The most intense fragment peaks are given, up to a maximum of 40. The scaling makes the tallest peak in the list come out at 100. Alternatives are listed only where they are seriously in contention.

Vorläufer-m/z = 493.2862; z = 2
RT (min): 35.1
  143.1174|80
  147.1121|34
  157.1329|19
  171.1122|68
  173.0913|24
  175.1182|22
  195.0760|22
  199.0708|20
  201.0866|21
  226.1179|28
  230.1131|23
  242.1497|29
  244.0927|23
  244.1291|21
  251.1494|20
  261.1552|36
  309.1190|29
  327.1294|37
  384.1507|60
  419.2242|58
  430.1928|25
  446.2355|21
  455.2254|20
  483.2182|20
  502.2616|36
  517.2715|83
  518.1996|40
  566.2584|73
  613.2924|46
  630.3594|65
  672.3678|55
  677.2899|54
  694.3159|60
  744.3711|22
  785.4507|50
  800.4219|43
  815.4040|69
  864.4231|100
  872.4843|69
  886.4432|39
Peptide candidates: {"LSINQVSPK": "90%"}
PTMs: none
Calculated monoisotopic mass: 984.5604 Da
Precursor error: -2.6 ppm
Intensity explained: 12%
Source protein: ER membrane protein complex subunit 2 (A0A3Q0KTC8)
Species: Schistosoma mansoni
Residues whose order the peaks leave open: N4-P8
Fragment matches:
- y1, 147.1121
- y6, 672.3678
- y7, 785.4507
- y8, 872.4843
Likely co-fragmented peptide: ESQGVIGLQM[Oxidation]GTNK [z=3] - y2 261.1552, y4 419.2242, y5 566.2584, y6 694.3159, y8 864.4231

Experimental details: Biological source: Schistosoma mansoni. Dissected worm fragments were sonicated, denatured with RapiGest, reduced, alkylated and trypsin-digested; 700 ng of peptides per run were separated over a 90 min gradient on a Q Exactive HF in positive mode with Top16 DDA. Conditions of this sample: material: esophageal fragment of adult worm; time: adult, 45 days after mouse infection. The peptides come from proteins digested with trypsin. The data come from Q Exactive HF.